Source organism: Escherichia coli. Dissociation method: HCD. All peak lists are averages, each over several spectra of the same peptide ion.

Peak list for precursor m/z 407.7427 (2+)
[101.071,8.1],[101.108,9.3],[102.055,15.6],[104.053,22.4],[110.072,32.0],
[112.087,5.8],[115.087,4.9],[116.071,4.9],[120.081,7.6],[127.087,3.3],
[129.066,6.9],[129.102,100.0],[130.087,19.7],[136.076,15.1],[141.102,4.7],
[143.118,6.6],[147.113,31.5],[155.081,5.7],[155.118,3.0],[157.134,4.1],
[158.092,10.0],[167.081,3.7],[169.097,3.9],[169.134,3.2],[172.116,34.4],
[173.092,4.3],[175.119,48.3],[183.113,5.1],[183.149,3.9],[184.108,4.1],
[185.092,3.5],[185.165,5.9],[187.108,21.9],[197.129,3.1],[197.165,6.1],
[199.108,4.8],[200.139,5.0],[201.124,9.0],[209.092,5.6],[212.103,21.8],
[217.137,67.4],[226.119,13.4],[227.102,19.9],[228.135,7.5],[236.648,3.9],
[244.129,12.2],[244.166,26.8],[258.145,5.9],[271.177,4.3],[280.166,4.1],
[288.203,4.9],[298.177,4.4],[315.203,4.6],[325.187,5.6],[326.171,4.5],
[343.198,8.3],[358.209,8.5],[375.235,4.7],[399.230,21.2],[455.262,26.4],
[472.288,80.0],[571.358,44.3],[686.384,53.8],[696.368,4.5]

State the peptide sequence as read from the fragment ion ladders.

The precursor m/z of 407.7427 at charge 2+ translates to a neutral mass of 813.471 Da.

Series: y; read from: C-terminus; start: water plus a proton (19.018):
y1 175.119: +156.101 = R
y2 288.203: +113.084 = L/I
y3 375.235: +87.032 = S
y4 472.288: +97.053 = P
y5 571.358: +99.070 = V
y6 686.384: +115.026 = D
The whole peptide (MH+) lies 128.09 above the last y ion, matching K

b ions read from the N-terminal end; the starting point is a proton (1.007):
b2 244.129: +243.122 = a mass that would fit D + K, or R + S
b3 343.198: +99.069 = V

Answer: the peptide is KDVPSLR, with calculated mass 813.471 Da. The ladders do not distinguish L from I.

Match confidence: very strong, 99%
Ions assigned:
a1	101.108
imm(R-NH3)	112.087
y1-NH3	158.092
int PS-H2O	167.081
int VP-CO	169.134
y1	175.119
int SL-H2O	183.113
int PS	185.092
int VP	197.129
int SL	201.124
b2-H2O	226.119
b2-NH3	227.102
y4-NH3(2+)	228.135
y4(2+)	236.648
b2	244.129
y2-NH3	271.177
int PSL-H2O	280.166
y2	288.203
int PSL	298.177
a3	315.203
b3-H2O	325.187
b3-NH3	326.171
b3	343.198
y3-NH3	358.209
y3	375.235
parent-NH3(2+)	399.230
y4-NH3	455.262
y4	472.288
y5	571.358
y6	686.384